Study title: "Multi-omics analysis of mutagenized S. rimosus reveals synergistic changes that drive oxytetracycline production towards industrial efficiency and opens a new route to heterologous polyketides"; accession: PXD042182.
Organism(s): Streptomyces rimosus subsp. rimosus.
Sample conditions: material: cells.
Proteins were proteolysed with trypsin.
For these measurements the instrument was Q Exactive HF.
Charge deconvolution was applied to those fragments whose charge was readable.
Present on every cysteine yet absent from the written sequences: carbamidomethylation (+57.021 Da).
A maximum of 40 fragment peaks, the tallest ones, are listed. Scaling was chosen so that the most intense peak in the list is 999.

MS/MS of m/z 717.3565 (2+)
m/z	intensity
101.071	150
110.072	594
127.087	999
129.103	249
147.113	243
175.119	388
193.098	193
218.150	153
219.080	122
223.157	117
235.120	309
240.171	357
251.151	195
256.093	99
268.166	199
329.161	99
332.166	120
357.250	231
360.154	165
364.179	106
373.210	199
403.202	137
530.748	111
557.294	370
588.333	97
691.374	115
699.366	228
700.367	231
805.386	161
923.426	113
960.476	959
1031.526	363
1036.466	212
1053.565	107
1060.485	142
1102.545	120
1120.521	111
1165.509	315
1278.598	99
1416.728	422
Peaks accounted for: 175.12 = y1 | 691.37 = y7 | 960.48 = y10 | 1102.55 = y12 | 332.17 = b3 | 403.20 = b4 | 268.17 = b3-CH4SO
Sequence: ALM(ox)AAPGDATSGLSR
Assignment confidence: 90%
Other candidates: n/a
PTMs: oxidation on M3 | Chemical formula: C58H100N18O22S | Calculated monoisotopic mass: 1432.6980 Da | Precursor mass error: +0.3 ppm | Matched intensity: 21% | Backbone bonds with an ion: 5 of 14 | From protein: HTH-type transcriptional repressor KstR2 (kstR5, A0ABY3Z0C3) | Residues: 115-129 | Measured neutral mass: 1432.698 Da